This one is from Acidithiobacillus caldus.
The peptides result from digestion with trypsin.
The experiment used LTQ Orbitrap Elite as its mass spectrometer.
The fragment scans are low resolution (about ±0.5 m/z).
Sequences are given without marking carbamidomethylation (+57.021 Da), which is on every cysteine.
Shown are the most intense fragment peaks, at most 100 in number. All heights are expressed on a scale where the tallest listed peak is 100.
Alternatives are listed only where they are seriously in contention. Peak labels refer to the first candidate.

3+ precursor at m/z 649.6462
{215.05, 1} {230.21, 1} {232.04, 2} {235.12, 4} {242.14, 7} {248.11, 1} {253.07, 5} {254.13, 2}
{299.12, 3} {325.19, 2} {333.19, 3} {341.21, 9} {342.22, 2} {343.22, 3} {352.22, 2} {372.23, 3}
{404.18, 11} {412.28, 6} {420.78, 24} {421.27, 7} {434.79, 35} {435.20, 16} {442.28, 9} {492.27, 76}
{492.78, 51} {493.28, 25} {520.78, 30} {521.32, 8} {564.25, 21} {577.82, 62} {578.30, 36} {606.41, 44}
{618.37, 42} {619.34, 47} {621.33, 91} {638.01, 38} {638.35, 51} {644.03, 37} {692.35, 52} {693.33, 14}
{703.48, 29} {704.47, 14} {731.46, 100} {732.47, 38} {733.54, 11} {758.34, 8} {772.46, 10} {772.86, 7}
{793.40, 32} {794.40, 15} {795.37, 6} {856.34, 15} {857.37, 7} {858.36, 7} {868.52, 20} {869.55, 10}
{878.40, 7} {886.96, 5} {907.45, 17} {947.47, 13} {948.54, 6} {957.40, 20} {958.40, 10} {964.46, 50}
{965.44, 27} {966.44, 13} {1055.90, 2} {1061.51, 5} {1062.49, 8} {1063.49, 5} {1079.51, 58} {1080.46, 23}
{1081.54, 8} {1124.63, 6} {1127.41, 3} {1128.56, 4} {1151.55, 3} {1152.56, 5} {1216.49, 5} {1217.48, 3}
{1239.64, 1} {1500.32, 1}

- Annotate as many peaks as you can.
    232.04 y(2) +GR
  333.19 y(3) +T
  404.18 y(4) +A
  564.25 y(5) +C
  621.33 y(6) +G
  692.35 y(7) +A
  793.40 y(8) +T
  907.45 y(9) +N
  964.46 y(10) +G
  1079.51 y(11) +D
  1216.49 y(12) +H
  758.34 y(15)²⁺ +GQI
  618.37 b(5)
  731.46 b(6) +I
  868.52 b(7) +H
  434.79 b(7)²⁺
  492.27 b(8)²⁺ +D
  520.78 b(9)²⁺ +G
  577.82 b(10)²⁺ +N
  772.46 b(14)²⁺
  858.36 b(16)²⁺ +AT
  947.47 y(10)-NH3
  1061.51 y(11)-H2O
  1062.49 y(11)-NH3
  619.34 b(11)-H2O²⁺
  242.14 a(2)
  703.48 a(6)
  644.03 parent-H2O³⁺
  693.33 y(7) isotope
  732.47 b(6) isotope
  794.40 y(8) isotope
  869.55 b(7) isotope
  948.54 y(10)-NH3 isotope
  965.44 y(10) isotope
  1063.49 y(11)-NH3 isotope
  1080.46 y(11) isotope
  1217.48 y(12) isotope

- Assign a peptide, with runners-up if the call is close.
  RLYGQIHDGNTAGCATGR
Match confidence: secure